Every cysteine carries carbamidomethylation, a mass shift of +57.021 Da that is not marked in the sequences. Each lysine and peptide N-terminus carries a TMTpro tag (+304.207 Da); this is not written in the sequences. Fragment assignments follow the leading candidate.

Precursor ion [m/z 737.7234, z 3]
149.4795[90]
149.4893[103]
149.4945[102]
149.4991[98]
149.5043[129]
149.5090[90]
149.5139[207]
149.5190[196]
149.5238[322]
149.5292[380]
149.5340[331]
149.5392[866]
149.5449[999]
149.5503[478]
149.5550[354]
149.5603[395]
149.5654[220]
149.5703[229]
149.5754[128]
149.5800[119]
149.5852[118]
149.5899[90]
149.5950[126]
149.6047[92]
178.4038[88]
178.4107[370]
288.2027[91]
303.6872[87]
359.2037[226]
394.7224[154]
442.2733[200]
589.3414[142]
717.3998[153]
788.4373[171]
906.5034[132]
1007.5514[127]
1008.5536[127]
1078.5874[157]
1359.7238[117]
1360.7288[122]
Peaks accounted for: 288.20 is y2 +LR; 906.50 is y7; 1007.55 is y8 +T; 1078.59 is y9 +A; 442.27 is b1 +H; 589.34 is b2 +F; 717.40 is b3 +Q; 359.20 is b3(2+); 788.44 is b4 +A; 394.72 is b4(2+); 1359.72 is y12-64; 1008.55 is y8 13C; 1360.73 is y12-64 13C
Peptide candidates:
- HFQAPTM[+15.9949]ATYQVVELR (prob. 98%)
Modified residues: oxidation on M7; Molecular formula: C93[13C]7H156N24[15N]2O28S; Monoisotopic mass: 2210.1479 Da; Precursor error: +0.2 ppm; Intensity explained: 22%; Backbone bonds with an ion: 8 of 15; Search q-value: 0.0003; From protein: SUN domain-containing protein 2 (SUN2, Q9UH99); Organism: Homo sapiens; Observed mass: 2210.148 Da; Termini: one end was not made by the enzyme; Stretches of unproven order: P5-M7, Y10-E14, L15-R16

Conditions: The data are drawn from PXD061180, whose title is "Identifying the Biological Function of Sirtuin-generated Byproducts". Sampled organism(s): Homo sapiens. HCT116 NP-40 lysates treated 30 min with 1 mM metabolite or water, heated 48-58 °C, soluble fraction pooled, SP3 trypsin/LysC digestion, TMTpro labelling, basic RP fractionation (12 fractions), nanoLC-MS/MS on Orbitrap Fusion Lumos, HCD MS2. Digest: trypsin. Instrument = Orbitrap Fusion Lumos; fragmentation = HCD.